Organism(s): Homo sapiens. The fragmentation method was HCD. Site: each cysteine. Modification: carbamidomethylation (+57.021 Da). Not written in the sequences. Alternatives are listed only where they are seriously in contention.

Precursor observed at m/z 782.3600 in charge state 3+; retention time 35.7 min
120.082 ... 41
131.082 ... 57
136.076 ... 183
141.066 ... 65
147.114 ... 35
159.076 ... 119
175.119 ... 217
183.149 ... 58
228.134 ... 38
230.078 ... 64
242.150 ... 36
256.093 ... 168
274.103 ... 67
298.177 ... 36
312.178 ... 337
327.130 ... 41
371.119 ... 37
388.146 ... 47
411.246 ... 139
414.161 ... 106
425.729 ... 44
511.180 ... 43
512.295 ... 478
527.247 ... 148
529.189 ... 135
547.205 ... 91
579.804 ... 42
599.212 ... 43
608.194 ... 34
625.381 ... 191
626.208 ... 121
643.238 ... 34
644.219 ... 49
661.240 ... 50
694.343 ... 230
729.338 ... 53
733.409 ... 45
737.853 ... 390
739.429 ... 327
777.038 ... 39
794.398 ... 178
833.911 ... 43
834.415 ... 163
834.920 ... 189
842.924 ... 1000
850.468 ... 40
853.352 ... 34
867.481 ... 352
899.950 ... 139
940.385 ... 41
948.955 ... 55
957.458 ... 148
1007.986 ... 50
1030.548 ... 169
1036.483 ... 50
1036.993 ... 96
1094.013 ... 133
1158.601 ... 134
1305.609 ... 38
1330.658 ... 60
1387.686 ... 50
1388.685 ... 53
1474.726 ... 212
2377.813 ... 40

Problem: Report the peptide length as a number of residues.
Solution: Residue count: 22.

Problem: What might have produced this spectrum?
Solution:
  GTDGTDNPLSGGDQYQNITVHR [0.99]

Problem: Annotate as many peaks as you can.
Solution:
m/z 131.08: a2
m/z 136.08: Imm-Y
m/z 141.07: b2-H2O
m/z 159.08: b2
m/z 175.12: y1
m/z 228.13: internal NI
m/z 230.08: internal DN
m/z 256.09: b3-H2O
m/z 274.10: b3
m/z 298.18: internal PLS
m/z 312.18: y2
m/z 327.13: internal DNP
m/z 388.15: internal GTDN
m/z 411.25: y3
m/z 414.16: b5-H2O
m/z 425.73: y7-NH3^2
m/z 512.30: y4
m/z 527.25: internal PLSGGD
m/z 529.19: b6-H2O
m/z 547.21: b6
m/z 579.80: y9^2
m/z 625.38: y5
m/z 643.24: b7-H2O
m/z 644.22: b7-NH3
m/z 661.24: b7
m/z 694.34: y12^2
m/z 729.34: y13-NH3^2
m/z 737.85: y13^2
m/z 739.43: y6
m/z 794.40: y14^2
m/z 833.91: y15-H2O^2
m/z 834.42: y15-NH3^2
m/z 834.92: y15-NH3^2 isotope
m/z 842.92: y15^2
m/z 850.47: y7-NH3
m/z 867.48: y7
m/z 899.95: y16^2
m/z 940.39: b10-H2O
m/z 948.96: y17-NH3^2
m/z 957.46: y17^2
m/z 1007.99: y18^2
m/z 1030.55: y8
m/z 1036.48: y19^2
m/z 1036.99: y19^2 isotope
m/z 1094.01: y20^2
m/z 1158.60: y9
m/z 1330.66: y11
m/z 1387.69: y12
m/z 1388.69: y12 isotope
m/z 1474.73: y13

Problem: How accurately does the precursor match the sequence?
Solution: Using the theoretical m/z of 782.3633, one obtains an error of -4.2 ppm.

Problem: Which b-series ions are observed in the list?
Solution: b2, b3, b6 and b7.